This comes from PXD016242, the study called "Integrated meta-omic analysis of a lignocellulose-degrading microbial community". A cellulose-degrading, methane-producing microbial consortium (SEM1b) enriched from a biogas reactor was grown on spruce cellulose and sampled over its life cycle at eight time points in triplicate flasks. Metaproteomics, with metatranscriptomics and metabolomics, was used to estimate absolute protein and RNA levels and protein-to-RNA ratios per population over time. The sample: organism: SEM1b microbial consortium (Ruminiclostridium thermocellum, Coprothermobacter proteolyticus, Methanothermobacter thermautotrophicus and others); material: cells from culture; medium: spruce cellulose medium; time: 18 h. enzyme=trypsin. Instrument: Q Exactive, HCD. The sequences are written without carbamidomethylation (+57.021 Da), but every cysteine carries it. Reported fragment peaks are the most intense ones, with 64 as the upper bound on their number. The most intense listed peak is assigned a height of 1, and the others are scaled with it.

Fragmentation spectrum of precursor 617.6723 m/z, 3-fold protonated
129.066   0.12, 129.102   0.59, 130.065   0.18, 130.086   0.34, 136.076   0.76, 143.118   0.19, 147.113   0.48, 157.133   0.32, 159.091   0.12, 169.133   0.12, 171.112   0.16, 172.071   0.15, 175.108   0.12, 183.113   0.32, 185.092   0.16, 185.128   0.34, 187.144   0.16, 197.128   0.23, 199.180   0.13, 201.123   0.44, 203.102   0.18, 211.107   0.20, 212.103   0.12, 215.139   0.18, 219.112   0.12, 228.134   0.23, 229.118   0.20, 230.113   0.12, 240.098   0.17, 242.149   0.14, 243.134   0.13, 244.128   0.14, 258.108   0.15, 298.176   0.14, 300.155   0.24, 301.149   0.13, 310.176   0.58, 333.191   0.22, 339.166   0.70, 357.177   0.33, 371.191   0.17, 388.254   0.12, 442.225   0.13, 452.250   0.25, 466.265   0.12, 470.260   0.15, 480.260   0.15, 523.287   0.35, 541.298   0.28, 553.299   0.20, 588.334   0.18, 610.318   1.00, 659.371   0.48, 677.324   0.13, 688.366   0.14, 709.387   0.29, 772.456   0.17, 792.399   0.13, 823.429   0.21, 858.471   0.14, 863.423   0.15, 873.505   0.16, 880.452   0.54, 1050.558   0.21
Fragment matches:
mz,ion
147.113,y1
310.176,y2
466.265,y4
553.299,y5
610.318,y6
709.387,y7
823.429,y8
880.452,y9
1050.558,y11
229.118,b2
357.177,b3
470.260,b4
541.298,b5
688.366,b6
858.471,b8
129.102,y1-H2O
130.086,y1-NH3
863.423,y9-NH3
211.107,b2-H2O
339.166,b3-H2O
452.250,b4-H2O
523.287,b5-H2O
201.123,a2
143.118,LG-CO internal
157.133,IA-CO internal
171.112,LG internal
172.071,GN internal
185.128,IA internal
219.112,AF internal
228.134,VQ internal
242.149,QI internal
244.128,VGS internal
301.149,VGSG internal
136.076,imm(Y)
Rank 1: EVQIAFLGLGNVGSGVYK (99%)
Error: +0.7 ppm; Explained intensity: 67%; Backbone bonds with an ion: 15 of 17; Taxon: Thermoclostridium stercorarium; Observed mass: 1849.995 Da